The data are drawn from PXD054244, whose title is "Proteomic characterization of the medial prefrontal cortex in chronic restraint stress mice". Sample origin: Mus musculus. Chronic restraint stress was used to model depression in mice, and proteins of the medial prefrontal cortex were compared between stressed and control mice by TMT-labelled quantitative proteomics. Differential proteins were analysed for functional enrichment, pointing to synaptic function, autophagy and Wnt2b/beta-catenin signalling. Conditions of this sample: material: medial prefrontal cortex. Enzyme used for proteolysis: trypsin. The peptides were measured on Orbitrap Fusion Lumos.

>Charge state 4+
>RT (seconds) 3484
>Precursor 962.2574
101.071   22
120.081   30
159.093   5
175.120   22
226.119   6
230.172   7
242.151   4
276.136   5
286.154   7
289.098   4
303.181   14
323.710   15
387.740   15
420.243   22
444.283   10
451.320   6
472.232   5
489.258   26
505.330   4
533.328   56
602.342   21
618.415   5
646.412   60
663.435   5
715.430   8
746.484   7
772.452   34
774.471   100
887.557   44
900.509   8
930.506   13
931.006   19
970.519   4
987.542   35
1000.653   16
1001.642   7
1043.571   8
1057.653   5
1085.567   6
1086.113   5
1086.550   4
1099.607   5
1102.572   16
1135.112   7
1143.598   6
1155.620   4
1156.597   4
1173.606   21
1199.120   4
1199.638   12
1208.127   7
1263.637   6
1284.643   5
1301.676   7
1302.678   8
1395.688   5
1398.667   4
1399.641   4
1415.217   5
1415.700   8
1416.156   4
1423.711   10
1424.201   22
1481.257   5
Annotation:
ion	m/z
y1 +R	175.120
y2 +Q	303.181
y3 +W	489.258
y4 +L	602.342
y5 +L	715.430
y6 +G	772.452
y7 +Q	900.509
y8 +S	987.542
y9 +D	1102.572
y10 +A	1173.606
y11 +Q	1301.676
b1 +(tmtpro)-D	420.243
b2 +L	533.328
b3 +L	646.412
b4 +Q	774.471
b5 +L	887.557
b7 +LG	1057.653
b14^2	930.506
b17^2 +PQL	1099.607
b18^2 +A	1135.112
b19^2 +E	1199.638
y2-NH3	286.154
y3-NH3	472.232
y8-NH3	970.519
y11-NH3	1284.643
y21-NH3^2	1199.120
a2	505.330
a3	618.415
PQ internal	226.119
LQ internal	242.151
FQ internal	276.136
C(cam)Q internal	289.098
Q immonium	101.071
F immonium	120.081
W immonium	159.093
b14^2 iso1	931.006
y11 iso1	1302.678
Peptide: (tmtpro)-DLLQLLGSC(cam)QEAARPQLAEFQADSQGLLWQR, very strong, 99%
Monoisotopic mass: 3844.9855 Da
Intensity explained: 77%
Bonds covered: 21 of 30
Protein: UMP-CMP kinase 2, mitochondrial (Cmpk2, Q3U5Q7)
Residues: 145-175
Protein's organism: Mus musculus
Precursor neutral mass: 3845.000 Da
Order taken from the database: L6-G7, S8-R14, P15-L17